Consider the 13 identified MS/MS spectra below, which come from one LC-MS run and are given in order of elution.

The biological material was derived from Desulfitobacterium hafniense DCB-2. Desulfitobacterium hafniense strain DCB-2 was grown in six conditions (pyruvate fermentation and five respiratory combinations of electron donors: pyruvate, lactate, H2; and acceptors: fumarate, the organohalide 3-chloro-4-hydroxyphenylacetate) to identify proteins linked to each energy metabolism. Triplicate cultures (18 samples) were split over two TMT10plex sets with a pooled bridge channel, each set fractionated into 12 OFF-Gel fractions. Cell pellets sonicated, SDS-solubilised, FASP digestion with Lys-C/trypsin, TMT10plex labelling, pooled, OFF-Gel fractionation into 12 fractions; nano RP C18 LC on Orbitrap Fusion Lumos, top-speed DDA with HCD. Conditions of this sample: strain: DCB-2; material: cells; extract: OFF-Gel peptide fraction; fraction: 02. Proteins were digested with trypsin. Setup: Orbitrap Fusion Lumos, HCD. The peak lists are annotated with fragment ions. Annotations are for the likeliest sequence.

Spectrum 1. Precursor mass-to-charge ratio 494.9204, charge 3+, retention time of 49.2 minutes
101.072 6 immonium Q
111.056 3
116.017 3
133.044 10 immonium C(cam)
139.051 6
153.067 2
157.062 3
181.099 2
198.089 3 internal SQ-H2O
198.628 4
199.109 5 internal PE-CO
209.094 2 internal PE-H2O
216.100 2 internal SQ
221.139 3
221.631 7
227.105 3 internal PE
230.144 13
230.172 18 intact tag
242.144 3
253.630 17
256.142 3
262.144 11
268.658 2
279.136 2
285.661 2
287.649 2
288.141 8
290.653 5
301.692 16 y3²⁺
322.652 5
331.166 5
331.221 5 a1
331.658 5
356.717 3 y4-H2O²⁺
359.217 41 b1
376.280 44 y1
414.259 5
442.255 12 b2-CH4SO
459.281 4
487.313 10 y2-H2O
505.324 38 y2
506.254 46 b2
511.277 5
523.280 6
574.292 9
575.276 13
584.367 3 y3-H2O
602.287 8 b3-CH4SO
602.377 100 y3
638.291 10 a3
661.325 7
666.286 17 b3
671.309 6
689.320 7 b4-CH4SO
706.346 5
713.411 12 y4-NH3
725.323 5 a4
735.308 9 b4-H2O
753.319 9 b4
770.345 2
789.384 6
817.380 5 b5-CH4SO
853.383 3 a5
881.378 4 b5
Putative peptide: [TMT6plex]-EM[Oxidation]C[Carbamidomethyl]SQPEK[TMT6plex] 99%
Elemental formula: C55[13C]8H105N13[15N]2O21S2
Protein's organism: Desulfitobacterium hafniense
Measured neutral mass: 1481.739 Da

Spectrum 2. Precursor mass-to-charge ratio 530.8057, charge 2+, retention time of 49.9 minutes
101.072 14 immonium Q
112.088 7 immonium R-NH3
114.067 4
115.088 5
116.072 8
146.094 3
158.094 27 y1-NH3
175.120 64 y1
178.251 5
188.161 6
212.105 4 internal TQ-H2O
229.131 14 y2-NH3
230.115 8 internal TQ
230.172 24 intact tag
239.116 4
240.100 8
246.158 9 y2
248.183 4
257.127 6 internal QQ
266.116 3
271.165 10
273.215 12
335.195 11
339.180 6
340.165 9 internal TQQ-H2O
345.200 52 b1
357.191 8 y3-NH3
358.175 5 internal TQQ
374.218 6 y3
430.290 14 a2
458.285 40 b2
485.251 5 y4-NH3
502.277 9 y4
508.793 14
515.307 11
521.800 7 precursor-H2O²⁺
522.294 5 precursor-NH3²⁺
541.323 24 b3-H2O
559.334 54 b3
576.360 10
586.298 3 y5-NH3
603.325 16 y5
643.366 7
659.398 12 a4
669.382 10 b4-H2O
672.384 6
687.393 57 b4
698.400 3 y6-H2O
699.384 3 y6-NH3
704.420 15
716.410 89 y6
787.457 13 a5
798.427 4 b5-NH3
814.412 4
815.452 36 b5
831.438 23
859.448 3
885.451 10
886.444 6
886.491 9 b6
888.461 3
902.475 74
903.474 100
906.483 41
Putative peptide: [TMT6plex]-DLTQQAR 99%
Elemental formula: C41[13C]4H78N13[15N]O15
Protein's organism: Desulfitobacterium hafniense
Measured neutral mass: 1059.597 Da

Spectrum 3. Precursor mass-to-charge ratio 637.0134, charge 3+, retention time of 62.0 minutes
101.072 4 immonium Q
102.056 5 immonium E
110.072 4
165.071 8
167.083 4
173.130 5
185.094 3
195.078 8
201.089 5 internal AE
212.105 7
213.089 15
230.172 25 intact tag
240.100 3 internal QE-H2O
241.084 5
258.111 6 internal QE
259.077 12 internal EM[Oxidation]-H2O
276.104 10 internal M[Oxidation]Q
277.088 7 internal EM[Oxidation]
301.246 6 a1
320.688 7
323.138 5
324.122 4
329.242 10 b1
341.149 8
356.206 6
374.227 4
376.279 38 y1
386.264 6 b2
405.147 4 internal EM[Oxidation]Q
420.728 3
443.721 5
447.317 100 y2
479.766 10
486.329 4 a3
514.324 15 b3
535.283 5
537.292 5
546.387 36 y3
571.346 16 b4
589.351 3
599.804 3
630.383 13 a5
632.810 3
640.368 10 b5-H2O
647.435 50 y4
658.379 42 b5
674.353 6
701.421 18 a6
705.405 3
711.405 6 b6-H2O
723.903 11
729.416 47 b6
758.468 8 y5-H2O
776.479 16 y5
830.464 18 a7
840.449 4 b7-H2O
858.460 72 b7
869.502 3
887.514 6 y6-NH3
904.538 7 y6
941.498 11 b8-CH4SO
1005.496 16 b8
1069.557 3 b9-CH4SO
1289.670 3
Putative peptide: [TMT6plex]-VGQGSAEM[Oxidation]QETVAK[TMT6plex] 99%
Elemental formula: C74[13C]8H139N19[15N]2O28S
Protein's organism: Desulfitobacterium hafniense
Measured neutral mass: 1908.018 Da

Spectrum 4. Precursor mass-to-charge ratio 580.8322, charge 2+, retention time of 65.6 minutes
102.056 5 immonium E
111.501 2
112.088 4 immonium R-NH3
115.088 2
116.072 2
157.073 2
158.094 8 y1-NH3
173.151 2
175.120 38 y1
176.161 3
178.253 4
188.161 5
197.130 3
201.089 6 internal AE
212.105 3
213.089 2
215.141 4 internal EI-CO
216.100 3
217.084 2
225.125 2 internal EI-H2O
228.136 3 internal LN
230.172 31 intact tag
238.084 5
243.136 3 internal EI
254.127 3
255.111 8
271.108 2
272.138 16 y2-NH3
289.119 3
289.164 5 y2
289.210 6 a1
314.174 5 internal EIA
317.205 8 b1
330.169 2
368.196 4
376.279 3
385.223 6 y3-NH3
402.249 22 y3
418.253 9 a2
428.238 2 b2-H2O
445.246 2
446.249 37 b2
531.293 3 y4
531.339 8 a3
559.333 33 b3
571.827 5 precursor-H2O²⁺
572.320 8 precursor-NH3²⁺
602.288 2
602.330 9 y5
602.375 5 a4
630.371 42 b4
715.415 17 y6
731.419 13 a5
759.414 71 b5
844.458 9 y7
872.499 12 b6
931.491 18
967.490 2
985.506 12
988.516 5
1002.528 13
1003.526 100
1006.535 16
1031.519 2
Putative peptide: [TMT6plex]-SEIAELNR 99%
Elemental formula: C46[13C]4H86N13[15N]O17
Measured neutral mass: 1159.650 Da

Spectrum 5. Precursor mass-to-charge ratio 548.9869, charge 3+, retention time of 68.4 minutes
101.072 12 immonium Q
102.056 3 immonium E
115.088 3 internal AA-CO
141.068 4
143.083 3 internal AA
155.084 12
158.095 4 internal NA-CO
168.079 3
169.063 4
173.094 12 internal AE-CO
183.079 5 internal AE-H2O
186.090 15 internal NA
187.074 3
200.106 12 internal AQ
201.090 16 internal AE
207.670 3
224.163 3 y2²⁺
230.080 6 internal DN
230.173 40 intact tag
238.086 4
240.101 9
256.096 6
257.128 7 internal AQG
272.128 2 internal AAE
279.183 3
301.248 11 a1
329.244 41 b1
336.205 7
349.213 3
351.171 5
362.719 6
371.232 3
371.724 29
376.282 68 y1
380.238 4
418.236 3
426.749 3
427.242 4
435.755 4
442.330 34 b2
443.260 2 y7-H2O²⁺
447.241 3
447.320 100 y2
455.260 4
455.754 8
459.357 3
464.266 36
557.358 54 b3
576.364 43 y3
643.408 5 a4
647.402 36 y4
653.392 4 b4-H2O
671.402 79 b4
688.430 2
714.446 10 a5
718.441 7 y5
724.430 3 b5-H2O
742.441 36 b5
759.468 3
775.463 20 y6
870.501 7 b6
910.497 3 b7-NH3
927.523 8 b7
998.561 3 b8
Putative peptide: [TMT6plex]-VIDNAQGAAEAK[TMT6plex] 99%
Elemental formula: C65[13C]8H123N17[15N]2O23
Protein's organism: Desulfitobacterium hafniense
Measured neutral mass: 1643.939 Da

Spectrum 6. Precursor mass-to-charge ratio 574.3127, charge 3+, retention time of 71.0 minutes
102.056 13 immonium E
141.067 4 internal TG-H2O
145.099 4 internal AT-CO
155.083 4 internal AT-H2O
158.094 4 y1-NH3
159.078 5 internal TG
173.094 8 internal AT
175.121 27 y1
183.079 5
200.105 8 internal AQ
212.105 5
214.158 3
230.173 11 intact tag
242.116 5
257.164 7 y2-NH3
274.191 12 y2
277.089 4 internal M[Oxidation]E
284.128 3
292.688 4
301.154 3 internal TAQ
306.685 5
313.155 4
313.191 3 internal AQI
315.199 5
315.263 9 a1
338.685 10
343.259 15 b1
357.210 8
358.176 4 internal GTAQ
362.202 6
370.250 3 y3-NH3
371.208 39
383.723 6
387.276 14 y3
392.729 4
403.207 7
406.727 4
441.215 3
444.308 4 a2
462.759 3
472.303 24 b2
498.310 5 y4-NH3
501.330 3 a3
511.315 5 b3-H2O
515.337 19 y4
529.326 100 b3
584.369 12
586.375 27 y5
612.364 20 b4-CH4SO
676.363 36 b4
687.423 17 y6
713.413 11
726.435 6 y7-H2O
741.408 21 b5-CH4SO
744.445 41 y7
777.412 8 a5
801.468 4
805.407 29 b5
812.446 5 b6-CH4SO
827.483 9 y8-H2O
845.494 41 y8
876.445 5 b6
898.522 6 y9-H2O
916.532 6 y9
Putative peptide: [TMT6plex]-IEGM[Oxidation]EATGTAQIVR 99%
Elemental formula: C69[13C]4H126N19[15N]O25S
Protein's organism: Desulfitobacterium hafniense
Measured neutral mass: 1719.916 Da

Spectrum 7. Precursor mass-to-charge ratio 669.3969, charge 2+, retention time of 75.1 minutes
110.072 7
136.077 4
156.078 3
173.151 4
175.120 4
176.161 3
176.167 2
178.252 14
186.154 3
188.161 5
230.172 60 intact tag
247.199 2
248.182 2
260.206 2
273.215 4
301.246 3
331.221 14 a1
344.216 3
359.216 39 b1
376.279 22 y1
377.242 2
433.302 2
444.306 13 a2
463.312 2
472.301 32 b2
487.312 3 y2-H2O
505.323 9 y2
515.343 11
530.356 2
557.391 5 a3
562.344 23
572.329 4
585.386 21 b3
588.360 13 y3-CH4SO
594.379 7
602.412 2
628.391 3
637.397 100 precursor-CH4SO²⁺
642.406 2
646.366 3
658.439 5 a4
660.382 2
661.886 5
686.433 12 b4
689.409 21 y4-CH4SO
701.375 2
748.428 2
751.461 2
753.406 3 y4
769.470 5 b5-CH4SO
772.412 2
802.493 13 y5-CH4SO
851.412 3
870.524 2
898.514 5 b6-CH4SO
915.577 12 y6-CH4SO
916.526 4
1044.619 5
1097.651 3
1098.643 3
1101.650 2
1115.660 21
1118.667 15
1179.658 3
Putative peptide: [TMT6plex]-ELLTM[Oxidation]EK[TMT6plex] 99%
Elemental formula: C53[13C]8H106N10[15N]2O18S
Protein's organism: Desulfitobacterium hafniense
Measured neutral mass: 1336.779 Da

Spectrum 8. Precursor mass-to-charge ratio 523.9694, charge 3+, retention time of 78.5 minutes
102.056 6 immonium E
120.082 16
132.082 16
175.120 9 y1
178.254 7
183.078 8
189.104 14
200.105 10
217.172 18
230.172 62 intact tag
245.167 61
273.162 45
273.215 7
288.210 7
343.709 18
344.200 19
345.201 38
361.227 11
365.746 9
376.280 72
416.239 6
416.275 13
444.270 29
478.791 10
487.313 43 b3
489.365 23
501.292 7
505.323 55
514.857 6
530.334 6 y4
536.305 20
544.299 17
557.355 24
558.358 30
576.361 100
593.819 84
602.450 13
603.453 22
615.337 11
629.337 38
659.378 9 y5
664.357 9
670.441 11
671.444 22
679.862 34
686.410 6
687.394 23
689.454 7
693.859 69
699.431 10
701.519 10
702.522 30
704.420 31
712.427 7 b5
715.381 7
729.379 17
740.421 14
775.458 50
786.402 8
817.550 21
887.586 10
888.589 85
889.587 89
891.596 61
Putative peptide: [TMT6plex]-LSGPQAQEIIER 90%
Elemental formula: C65[13C]4H117N18[15N]O22
Protein's organism: Desulfitobacterium hafniense
Measured neutral mass: 1568.886 Da

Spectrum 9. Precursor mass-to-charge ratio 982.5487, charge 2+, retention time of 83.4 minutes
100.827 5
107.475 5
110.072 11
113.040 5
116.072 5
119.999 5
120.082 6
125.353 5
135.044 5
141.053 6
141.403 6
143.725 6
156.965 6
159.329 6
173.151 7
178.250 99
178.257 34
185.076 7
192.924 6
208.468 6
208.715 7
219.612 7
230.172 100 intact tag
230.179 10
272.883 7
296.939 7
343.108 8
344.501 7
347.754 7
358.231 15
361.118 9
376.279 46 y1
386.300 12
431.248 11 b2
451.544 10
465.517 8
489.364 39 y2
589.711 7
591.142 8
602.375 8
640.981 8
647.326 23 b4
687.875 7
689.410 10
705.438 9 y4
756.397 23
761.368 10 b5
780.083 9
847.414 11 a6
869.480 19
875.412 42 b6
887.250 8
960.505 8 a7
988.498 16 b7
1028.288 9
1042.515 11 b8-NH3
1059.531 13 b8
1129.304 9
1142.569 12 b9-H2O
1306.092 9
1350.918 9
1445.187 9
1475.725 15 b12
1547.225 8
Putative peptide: [TMT6plex]-SNSENNLATVTDLK[TMT6plex] 99%
Elemental formula: C77[13C]8H144N20[15N]2O30
Protein's organism: Desulfitobacterium hafniense
Measured neutral mass: 1963.083 Da

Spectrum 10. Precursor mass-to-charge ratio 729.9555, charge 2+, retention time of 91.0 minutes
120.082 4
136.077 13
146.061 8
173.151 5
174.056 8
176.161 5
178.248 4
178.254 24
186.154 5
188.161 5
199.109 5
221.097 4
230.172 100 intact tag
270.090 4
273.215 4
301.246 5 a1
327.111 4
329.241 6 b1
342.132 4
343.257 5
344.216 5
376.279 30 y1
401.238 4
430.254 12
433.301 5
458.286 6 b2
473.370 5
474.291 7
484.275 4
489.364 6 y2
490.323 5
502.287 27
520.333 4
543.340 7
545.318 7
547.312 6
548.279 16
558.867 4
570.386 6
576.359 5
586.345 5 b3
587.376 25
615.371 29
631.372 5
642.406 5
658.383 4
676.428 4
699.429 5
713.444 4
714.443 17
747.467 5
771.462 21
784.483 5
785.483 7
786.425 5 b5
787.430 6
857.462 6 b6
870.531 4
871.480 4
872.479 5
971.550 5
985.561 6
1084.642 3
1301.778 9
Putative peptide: [TMT6plex]-VEQAEALLK[TMT6plex] 90%
Elemental formula: C60[13C]8H117N13[15N]2O19
Protein's organism: Desulfitobacterium hafniense
Measured neutral mass: 1457.896 Da

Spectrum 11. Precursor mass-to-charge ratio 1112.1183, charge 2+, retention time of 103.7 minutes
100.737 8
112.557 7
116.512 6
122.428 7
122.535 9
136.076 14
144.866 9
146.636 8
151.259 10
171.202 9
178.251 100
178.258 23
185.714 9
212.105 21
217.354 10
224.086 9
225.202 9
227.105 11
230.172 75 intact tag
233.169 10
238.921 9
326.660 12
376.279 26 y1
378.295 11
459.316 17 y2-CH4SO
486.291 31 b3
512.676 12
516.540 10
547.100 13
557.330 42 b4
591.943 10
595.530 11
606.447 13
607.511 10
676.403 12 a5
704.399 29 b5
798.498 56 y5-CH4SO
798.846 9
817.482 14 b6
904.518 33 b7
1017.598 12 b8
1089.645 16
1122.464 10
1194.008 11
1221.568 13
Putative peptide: [TMT6plex]-QGAAFLSIAASDPELM[Oxidation]K[TMT6plex] 90%
Elemental formula: C93[13C]8H165N21[15N]2O30S
Protein's organism: Desulfitobacterium hafniense
Measured neutral mass: 2222.222 Da

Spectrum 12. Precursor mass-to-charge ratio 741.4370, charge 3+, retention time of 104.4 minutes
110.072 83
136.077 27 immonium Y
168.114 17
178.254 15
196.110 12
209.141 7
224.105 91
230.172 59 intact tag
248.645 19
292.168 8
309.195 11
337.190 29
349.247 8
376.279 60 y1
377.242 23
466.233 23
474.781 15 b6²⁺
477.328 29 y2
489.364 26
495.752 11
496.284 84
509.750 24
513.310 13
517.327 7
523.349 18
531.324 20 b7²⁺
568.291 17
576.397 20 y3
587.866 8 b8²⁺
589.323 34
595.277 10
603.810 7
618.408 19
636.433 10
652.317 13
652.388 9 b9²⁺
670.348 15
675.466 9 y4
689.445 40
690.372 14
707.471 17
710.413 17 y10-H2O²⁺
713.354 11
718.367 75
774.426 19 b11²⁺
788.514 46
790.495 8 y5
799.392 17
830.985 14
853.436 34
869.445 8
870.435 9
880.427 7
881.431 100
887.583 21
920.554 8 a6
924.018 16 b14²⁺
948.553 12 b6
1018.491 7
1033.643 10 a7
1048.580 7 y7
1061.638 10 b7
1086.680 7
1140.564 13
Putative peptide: [TMT6plex]-RNALTYLLEEDVVTK[TMT6plex] 99%
Elemental formula: C94[13C]8H170N22[15N]2O30
Protein's organism: Desulfitobacterium hafniense
Measured neutral mass: 2221.289 Da

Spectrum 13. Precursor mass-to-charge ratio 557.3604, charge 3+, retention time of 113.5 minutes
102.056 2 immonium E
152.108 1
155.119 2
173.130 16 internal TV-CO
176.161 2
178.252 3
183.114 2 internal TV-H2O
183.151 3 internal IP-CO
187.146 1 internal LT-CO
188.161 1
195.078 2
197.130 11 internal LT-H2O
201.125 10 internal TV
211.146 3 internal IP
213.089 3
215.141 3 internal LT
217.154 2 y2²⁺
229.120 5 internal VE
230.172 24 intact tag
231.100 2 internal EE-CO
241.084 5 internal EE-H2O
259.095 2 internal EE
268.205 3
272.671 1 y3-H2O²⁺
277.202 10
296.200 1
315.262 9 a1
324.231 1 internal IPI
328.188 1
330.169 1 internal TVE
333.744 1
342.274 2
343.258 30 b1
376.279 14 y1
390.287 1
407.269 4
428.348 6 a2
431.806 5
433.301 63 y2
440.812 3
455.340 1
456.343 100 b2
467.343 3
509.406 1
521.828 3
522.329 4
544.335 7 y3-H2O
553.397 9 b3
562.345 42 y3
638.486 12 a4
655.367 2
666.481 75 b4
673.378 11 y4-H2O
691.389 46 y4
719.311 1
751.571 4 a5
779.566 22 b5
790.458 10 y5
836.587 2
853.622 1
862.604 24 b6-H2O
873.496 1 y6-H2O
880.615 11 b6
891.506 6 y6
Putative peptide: [TMT6plex]-IIPILTVEEGK[TMT6plex] 99%
Elemental formula: C72[13C]8H138N14[15N]2O21
Protein's organism: Desulfitobacterium hafniense
Measured neutral mass: 1669.059 Da